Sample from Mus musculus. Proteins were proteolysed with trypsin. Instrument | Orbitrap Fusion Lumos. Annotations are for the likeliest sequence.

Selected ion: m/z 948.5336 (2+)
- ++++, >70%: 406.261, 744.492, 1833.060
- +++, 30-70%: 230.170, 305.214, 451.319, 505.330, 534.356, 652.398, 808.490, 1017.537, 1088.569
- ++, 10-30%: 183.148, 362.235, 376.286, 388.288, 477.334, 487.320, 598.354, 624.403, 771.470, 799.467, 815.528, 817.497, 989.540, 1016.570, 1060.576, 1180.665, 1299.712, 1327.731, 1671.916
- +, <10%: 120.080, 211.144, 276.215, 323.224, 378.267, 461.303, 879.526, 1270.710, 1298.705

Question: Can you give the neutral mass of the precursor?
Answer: Computed: 1895.053 Da. Method: (m/z − 1.00728) × 2.

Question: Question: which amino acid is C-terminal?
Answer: Lysine [K].

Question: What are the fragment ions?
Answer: 744.492 -> y4-CH4SO; 406.261 -> b1; 505.330 -> b2; 1088.569 -> b6; 652.398 -> b3; 1017.537 -> b5; 534.356 -> y2-CH4SO; 451.319 -> y1; 305.214 -> whole tag; 808.490 -> y4; 799.467 -> b4; 815.528 -> y5-CH4SO; 477.334 -> a2; 598.354 -> y2; 624.403 -> a3; 989.540 -> a5; 487.320 -> b2-H2O; 1060.576 -> a6; 771.470 -> a4; 183.148 -> internal-PI-CO; 1180.665 -> y7-CH4SO; 1327.731 -> y8-CH4SO; 1298.705 -> b8; 120.080 -> F immonium; 879.526 -> y5; 378.267 -> a1; 1270.710 -> a8; 211.144 -> internal-PI

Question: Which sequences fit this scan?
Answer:
* [+304.2071]-TVFFW[+31.9898]APIM[+15.9949]K[+304.2071]	probable

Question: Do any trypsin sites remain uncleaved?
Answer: Missed cleavages: none.

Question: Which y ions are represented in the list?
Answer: y1, y2, y4 and y5.